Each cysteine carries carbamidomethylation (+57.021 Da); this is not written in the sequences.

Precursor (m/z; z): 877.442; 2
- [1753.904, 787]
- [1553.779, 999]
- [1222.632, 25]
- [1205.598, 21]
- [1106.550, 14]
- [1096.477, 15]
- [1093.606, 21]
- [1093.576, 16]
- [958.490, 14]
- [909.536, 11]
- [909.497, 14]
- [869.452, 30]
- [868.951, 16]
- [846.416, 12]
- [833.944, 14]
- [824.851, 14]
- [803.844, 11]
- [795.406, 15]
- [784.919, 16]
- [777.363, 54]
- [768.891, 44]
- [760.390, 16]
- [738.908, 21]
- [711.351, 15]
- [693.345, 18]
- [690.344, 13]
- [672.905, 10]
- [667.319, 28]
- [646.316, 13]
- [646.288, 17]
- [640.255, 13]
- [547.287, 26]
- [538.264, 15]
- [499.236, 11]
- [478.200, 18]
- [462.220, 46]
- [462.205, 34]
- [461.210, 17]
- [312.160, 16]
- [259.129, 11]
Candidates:
* SIPAYENALKESFER, fairly confident, 90%
Elemental formula: C78H120N20O26
Explained intensity: 84%
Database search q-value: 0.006
Neutral mass: 1752.869 Da
Residues whose order the peaks leave open: P3-A4, N7-A8, S12-R15
Fragment assignments: internal PAYE at 461.210; internal AYEN at 478.200; y4+ at 538.264; y9++ at 547.287; internal PAYENA at 646.288; y5+ at 667.319; y11++ at 693.345; y13-NH3++ at 768.891; y6+ at 795.406; y14++ at 833.944; b8+ at 846.416; prec-NH3++ at 868.951; prec-NH3++ M+1 at 869.452; y9+ at 1093.576; y10-NH3+ at 1205.598; y10+ at 1222.632; y13+ at 1553.779; prec+ at 1753.904

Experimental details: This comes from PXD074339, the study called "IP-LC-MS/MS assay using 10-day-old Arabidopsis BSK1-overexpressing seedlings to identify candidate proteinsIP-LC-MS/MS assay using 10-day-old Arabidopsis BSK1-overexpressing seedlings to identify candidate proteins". The biological material was derived from Arabidopsis thaliana. Sample details: material: seedlings; time: 10 days; extract: anti-GFP immunoprecipitation. The digesting enzyme was trypsin. Instrument and fragmentation method: timsTOF Pro, CID.